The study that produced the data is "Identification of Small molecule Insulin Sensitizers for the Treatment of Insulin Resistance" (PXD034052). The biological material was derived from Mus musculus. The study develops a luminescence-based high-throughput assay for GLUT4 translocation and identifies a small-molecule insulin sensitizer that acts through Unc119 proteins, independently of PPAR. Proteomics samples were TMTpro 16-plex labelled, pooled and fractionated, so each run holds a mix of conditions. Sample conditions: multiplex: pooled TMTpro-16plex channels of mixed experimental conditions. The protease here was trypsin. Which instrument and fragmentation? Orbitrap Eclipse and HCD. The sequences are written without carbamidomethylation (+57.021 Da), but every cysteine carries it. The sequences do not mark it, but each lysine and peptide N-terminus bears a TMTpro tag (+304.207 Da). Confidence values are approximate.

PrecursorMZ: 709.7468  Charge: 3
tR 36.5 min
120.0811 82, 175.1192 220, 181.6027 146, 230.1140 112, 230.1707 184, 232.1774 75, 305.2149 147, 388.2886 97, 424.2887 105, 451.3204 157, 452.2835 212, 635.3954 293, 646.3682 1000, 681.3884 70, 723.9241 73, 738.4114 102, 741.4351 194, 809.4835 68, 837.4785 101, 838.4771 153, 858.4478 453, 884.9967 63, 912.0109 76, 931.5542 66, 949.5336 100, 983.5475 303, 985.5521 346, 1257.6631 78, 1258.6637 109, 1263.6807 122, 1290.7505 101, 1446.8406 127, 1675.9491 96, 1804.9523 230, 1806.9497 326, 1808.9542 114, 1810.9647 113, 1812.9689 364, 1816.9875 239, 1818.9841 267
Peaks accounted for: 120.08 is imm. F | 175.12 is y1+ | 230.11 is internal TQ | 305.21 is intact tag | 424.29 is a1+ | 452.28 is b1+ | 635.40 is b6++ | 646.37 is y5+ | 681.39 is b3+ | 723.92 is y10++ | 738.41 is b4+ | 741.44 is b8++ | 809.48 is a5+ | 837.48 is b5+ | 838.48 is y12++ | 858.45 is y7+ | 885.00 is b10++ | 1290.75 is y8+ | 1446.84 is y10+ | 1675.95 is y12+
Leading candidate: FTQGVKPDWTIAR
Est. probability: 99%
Modified residues: only the fixed ones | Molecular formula: C86[13C]14H157N21[15N]4O25 | Bond coverage: 8 of 12 | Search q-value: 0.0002 | Organism: Mus musculus | Precursor neutral mass: 2126.219 Da | Peptide ends: one end was not made by the enzyme | Residues whose order the peaks leave open: T2-Q3, P7-D8, W9-T10, I11-A12